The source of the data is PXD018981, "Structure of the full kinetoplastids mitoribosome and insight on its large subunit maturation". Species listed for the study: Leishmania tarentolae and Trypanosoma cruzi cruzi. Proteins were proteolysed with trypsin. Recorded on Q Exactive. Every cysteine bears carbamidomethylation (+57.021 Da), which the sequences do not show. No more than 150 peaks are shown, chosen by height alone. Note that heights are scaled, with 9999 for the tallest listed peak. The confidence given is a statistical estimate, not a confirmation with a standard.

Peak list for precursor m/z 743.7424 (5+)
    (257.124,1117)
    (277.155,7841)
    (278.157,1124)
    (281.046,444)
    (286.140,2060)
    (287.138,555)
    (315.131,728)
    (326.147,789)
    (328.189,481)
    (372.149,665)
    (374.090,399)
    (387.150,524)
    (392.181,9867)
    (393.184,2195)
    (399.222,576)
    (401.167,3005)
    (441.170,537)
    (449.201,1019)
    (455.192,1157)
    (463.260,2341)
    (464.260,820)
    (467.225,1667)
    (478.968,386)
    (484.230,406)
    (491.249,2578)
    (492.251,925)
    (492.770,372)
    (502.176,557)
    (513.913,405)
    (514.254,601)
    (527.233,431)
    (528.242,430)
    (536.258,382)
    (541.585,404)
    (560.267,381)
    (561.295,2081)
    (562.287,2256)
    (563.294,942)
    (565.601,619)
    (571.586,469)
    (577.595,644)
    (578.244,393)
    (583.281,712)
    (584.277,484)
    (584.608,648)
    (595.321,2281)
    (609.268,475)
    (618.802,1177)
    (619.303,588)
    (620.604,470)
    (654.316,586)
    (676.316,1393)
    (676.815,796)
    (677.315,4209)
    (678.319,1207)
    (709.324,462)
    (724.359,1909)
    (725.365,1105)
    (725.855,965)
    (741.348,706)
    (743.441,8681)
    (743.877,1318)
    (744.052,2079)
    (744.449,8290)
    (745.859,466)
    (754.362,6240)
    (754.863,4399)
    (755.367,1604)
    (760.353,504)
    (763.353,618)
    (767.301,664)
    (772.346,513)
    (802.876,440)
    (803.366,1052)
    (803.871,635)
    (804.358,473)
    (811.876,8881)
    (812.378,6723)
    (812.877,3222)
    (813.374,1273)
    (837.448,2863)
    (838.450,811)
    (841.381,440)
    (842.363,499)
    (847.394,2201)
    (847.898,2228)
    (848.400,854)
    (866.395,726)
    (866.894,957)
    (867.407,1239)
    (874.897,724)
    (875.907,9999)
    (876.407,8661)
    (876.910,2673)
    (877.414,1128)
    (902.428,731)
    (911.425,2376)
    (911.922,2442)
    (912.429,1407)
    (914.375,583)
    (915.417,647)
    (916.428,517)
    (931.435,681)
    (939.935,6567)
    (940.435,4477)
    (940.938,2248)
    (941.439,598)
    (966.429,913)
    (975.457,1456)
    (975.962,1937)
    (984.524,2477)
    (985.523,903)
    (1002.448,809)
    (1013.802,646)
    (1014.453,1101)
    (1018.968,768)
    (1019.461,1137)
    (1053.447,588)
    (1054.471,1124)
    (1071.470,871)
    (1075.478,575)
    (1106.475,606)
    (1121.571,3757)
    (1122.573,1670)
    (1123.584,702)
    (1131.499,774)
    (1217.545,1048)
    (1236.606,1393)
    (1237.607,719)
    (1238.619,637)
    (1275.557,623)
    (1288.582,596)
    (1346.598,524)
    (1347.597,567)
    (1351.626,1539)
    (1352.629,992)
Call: YIDVADPNNEKASSSSSAGAGAN[Deamidated]GVDDHFLEKYER (confidence 99%)
Elemental formula: C157H236N44O61; Precursor mass error: +1.0 ppm; Backbone bonds with an ion: 25 of 34; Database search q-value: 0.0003; Taxon: Leishmania tarentolae; Precursor neutral mass: 3713.676 Da; Order not fixed by the main ion series: Y1-I2, P7-N9, K11-S13, Y33-R35
Labelled peaks: 875.907: y15 2+ | 392.181: b3 | 811.876: y13 2+ | 876.407: y15 2+ isotope | 277.155: b2 | 812.378: y13 2+ isotope | 939.935: y17 2+ | 754.362: y12 2+ | 940.435: y17 2+ isotope | 754.863: y12 2+ isotope | 677.315: b6 | 1121.571: y8 | 812.877: y13 2+ 2nd isotope | 401.167: int(DVAD) | 837.448: y6 | 876.910: y15 2+ 2nd isotope | 491.249: b4 | 984.524: y7 | 911.922: y16 2+ isotope | 911.425: y16 2+ | 595.321: y4 | 562.287: b5 | 940.938: y17 2+ 2nd isotope | 847.898: y14 2+ isotope | 847.394: y14 2+ | 393.184: b3 isotope | 561.295: y8 2+ | 286.140: int(DVA) | 975.962: y18 2+ isotope | 724.359: y5 | 1122.573: y8 isotope | 467.225: y3 | 755.367: y12 2+ 2nd isotope | 1351.626: y10 | 975.457: y18 2+ | 912.429: y16 2+ 2nd isotope | 676.316: y10 2+ | 1236.606: y9 | 813.374: y13 2+ 3rd isotope | 867.407: y15-NH3 2+ | 678.319: b6 isotope | 618.802: y9 2+ | 455.192: int(PNNE) | 1019.461: y19 2+ isotope | 877.414: y15 2+ 3rd isotope | 278.157: b2 isotope | 257.124: int(AGAG) | 725.365: y5 isotope | 803.366: y13-NH3 2+ | 1352.629: y10 isotope | 725.855: y11 2+ | 866.894: y15-H2O 2+ | 563.294: b5 isotope | 492.251: b4 isotope | 985.523: y7 isotope | 848.400: y14 2+ 2nd isotope | 838.450: y6 isotope | 1002.448: b9 | 676.815: y10 2+ isotope | 326.147: int(PNN) | 1131.499: b10 | 1018.968: y19 2+ | 902.428: y16-H2O 2+ | 315.131: int(AGAN[Deamidated]) | 874.897: b17-NH3 2+ | 1237.607: y9 isotope | 583.281: int(PNNEK) | 1123.584: y8 2nd isotope | 931.435: y17-NH3 2+ | 584.608: y15 3+ isotope | 1238.619: y9 2nd isotope | 803.871: y13-NH3 2+ isotope | 941.439: y17 2+ 3rd isotope | 619.303: y9 2+ isotope | 654.316: int(PNNEKA) | 399.222: int(IDVA) | 1075.478: y31 3+ | 287.138: y2-NH3 | 441.170: int(DPNN) | 387.150: int(N[Deamidated]GVD) | 584.277: y15 3+ | 328.189: int(IDV) | 745.859: y12-NH3 2+ | 709.324: b13 2+ | 802.876: y13-H2O 2+ | 484.230: y11 3+ | 541.585: y13 3+ | 492.770: y7 2+